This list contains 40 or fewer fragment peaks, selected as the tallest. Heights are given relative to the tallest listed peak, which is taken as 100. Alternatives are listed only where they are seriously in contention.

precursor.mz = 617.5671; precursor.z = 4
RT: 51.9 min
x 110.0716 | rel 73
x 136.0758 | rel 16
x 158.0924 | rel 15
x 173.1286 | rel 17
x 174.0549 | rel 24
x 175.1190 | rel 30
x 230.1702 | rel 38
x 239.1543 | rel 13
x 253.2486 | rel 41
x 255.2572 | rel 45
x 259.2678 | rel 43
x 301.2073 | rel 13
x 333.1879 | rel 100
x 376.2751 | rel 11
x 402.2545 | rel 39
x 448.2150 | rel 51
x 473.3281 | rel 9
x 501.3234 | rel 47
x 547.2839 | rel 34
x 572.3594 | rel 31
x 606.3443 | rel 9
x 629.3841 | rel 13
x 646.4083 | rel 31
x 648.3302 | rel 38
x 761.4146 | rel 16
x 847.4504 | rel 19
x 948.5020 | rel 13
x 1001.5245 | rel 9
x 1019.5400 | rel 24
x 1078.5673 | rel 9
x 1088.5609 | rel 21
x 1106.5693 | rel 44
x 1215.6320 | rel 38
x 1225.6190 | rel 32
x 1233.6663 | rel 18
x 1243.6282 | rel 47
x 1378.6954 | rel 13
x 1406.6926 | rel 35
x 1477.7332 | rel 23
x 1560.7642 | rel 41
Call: (+229.16)-ATVAGW(+31.99)TASHYATQLTVDGTR (90%)
PTMs: a TMT 6/10/11-plex tag on the N-terminus and dioxidation on W6
Chemical formula: C104[13C]4H168N29[15N]O36
Share of listed intensity explained: 79%
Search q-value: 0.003
Order not fixed by the main ion series: T13-Q14, G19-T20
Annotation: [(175.1190, "y1+"), (333.1879, "y3+"), (448.2150, "y4+"), (547.2839, "y5+"), (648.3302, "y6+"), (761.4146, "y7+"), (301.2073, "b1+"), (402.2545, "b2+"), (501.3234, "b3+"), (572.3594, "b4+"), (629.3841, "b5+"), (847.4504, "b6+"), (948.5020, "b7+"), (1019.5400, "b8+"), (1106.5693, "b9+"), (1243.6282, "b10+"), (1406.6926, "b11+"), (1477.7332, "b12+"), (158.0924, "y1-NH3+"), (1001.5245, "b8-H2O+"), (1088.5609, "b9-H2O+"), (1225.6190, "b10-H2O+"), (1560.7642, "b13-H2O+"), (473.3281, "a3+"), (1078.5673, "a9+"), (1215.6320, "a10+"), (1378.6954, "a11+"), (110.0716, "immonium H"), (136.0758, "immonium Y"), (230.1702, "cleaved tag")]

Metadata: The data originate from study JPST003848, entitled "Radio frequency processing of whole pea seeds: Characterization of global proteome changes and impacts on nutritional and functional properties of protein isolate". The sample material stems from Lathyrus oleraceus subsp. oleraceus. Recorded for this sample: material: seed protein isolate. Proteolytic enzyme: trypsin. Source instrument: Q Exactive.